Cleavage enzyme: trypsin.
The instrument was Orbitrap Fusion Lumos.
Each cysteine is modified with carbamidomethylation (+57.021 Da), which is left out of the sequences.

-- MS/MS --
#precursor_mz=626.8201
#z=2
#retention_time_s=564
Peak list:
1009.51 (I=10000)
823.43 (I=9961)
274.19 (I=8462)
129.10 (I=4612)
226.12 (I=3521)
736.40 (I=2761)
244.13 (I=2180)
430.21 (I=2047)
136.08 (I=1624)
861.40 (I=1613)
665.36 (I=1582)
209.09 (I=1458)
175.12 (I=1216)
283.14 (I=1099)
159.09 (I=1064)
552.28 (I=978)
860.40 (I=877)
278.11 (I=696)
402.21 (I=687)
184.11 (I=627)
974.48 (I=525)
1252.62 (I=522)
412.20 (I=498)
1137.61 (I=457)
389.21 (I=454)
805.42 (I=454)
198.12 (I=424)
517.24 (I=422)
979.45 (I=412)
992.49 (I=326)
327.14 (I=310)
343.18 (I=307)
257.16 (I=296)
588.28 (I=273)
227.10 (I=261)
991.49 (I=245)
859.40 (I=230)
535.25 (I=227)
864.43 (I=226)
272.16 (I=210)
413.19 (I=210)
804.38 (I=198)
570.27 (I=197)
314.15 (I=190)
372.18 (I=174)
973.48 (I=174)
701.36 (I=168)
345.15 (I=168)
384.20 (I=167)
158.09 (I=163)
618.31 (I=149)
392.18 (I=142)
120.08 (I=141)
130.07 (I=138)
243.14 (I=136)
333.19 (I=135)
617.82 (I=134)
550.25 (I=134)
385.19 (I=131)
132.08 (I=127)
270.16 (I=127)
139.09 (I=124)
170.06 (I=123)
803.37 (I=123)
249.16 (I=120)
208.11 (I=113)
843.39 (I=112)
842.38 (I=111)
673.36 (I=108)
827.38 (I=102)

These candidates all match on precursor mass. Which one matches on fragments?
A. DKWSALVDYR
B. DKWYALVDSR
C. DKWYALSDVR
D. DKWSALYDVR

DKWSALYDVR, candidate D. Matched b and y fragment ions: 12 for A, 7 for B, 10 for C and 16 for D.

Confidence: almost certain, 99%
Ion assignments: 1009.51 = y8+, 823.43 = y7+, 274.19 = y2+, 226.12 = b2-H2O+, 736.40 = y6+, 244.13 = b2+, 430.21 = b3+, 136.08 = Imm-Y, 665.36 = y5+, 175.12 = y1+, 159.09 = Imm-W, 552.28 = y4+, 402.21 = a3+, 1252.62 = precursor+, 412.20 = b3-H2O+, 1137.61 = y9+, 389.21 = y3+, 805.42 = y7-H2O+, 517.24 = b4+, 979.45 = b8+, 992.49 = y8-NH3+, 327.14 = int. WSA-H2O, 257.16 = y2-NH3+, 588.28 = b5+, 227.10 = b2-NH3+, 991.49 = y8-H2O+, 535.25 = y4-NH3+, 864.43 = b7+, 272.16 = int. SAL, 570.27 = b5-H2O+, 372.18 = y3-NH3+, 701.36 = b6+, 345.15 = int. WSA, 158.09 = y1-NH3+, 618.31 = precursor-NH3++, 392.18 = int. LYD, 617.82 = precursor-H2O++, 673.36 = a6+